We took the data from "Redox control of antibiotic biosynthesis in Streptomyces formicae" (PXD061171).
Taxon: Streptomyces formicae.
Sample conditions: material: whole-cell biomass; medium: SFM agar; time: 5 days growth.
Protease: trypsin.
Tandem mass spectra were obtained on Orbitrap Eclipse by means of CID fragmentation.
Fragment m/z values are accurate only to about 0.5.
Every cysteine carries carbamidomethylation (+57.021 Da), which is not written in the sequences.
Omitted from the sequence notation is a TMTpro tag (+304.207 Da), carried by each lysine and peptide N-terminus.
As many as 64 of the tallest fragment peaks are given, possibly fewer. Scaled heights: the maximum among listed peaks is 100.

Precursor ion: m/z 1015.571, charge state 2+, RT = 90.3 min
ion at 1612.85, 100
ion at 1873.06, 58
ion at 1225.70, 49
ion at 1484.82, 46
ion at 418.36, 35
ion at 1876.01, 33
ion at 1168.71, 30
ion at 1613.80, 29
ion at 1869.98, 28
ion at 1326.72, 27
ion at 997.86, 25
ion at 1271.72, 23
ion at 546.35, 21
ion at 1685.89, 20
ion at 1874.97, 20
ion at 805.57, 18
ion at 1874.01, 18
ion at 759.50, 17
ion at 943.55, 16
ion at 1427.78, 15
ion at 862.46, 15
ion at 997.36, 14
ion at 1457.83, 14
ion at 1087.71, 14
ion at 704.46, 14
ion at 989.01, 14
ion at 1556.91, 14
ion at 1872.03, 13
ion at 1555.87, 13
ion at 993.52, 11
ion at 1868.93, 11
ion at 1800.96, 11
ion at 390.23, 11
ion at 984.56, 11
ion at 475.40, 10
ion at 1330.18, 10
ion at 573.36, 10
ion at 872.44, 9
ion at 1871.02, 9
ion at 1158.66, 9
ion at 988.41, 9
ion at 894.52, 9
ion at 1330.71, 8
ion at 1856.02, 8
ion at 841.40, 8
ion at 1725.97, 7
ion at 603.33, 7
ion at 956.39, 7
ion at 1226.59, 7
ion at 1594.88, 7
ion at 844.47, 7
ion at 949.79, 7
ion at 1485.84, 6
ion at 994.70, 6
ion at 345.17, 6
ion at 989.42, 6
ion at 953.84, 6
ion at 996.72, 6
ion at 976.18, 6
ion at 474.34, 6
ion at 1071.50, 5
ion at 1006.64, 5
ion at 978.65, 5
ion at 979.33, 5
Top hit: IGAGTTGPGAALWVEGLR - secure
Modifications: only the fixed ones | Elemental formula: C85[13C]7H149N23[15N]2O26 | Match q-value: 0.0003 | From protein: Lon protease (lon, A0A291QFG1) | Location: 98-115 | Order not fixed by the main ion series: G9-A10, G16-L17
Fragment assignments: [(345.17, "y3"), (390.23, "a1"), (418.36, "b1"), (474.34, "y4"), (475.40, "b2"), (546.35, "b3"), (573.36, "y5"), (603.33, "b4"), (704.46, "b5"), (759.50, "y6"), (805.57, "b6"), (844.47, "b7-18"), (862.46, "b7"), (872.44, "y7"), (943.55, "y8"), (996.72, "y9-18"), (1006.64, "prec-18(2+)"), (1071.50, "y10"), (1087.71, "b10"), (1158.66, "b11"), (1168.71, "y11"), (1225.70, "y12"), (1226.59, "y12 M+1"), (1271.72, "b12"), (1326.72, "y13"), (1427.78, "y14"), (1457.83, "b13"), (1484.82, "y15"), (1485.84, "y15 M+1"), (1555.87, "y16"), (1556.91, "b14"), (1594.88, "y17-18"), (1612.85, "y17"), (1613.80, "y17 M+1"), (1685.89, "b15"), (1725.97, "b16-17"), (1856.02, "b17")]